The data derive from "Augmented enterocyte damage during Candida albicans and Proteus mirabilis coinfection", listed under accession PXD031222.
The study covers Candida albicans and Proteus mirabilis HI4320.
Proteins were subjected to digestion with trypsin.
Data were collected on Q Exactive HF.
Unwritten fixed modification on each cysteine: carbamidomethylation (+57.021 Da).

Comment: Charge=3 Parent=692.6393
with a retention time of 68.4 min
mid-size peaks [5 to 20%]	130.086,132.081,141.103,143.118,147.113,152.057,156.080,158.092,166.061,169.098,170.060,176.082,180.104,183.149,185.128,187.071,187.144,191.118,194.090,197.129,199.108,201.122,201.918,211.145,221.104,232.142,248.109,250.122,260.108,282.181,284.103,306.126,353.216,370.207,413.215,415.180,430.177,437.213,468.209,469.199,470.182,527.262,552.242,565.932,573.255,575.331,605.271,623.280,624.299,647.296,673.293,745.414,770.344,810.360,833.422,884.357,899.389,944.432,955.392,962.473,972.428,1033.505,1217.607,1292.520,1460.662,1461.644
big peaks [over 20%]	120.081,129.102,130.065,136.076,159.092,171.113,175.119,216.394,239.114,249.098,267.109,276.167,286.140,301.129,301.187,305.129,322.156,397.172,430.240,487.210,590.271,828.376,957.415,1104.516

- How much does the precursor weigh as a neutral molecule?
  The neutral mass is 2074.896 Da, from (m/z − 1.00728) × 3.

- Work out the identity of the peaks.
  - 175.12: y1 +R
- 232.14: y2 +G
- 430.24: y4 +PT
- 590.27: y5 +C
- 828.38: y7 +HT
- 957.42: y8 +E
- 1460.66: y13
- 487.21: b3 +WYH
- 972.43: b8
- 158.09: y1-17
- 413.22: y4-17
- 573.26: y5-17
- 810.36: y7-18
- 469.20: b3-18
- 322.16: a2
- 944.43: a8
- 286.14: int GLD
- 415.18: int EGLD
- 437.21: int HEGL
- 120.08: Imm-F
- 136.08: Imm-Y
- 159.09: Imm-W

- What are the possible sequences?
  WYHEGLDAFEHTCPTGR, probability 99%
Probably co-isolated: APLAAEAMGITANR (2+, m/z 693.36): b2 169.10, b3 282.18, b4 353.22, y9 962.47, y10 1033.51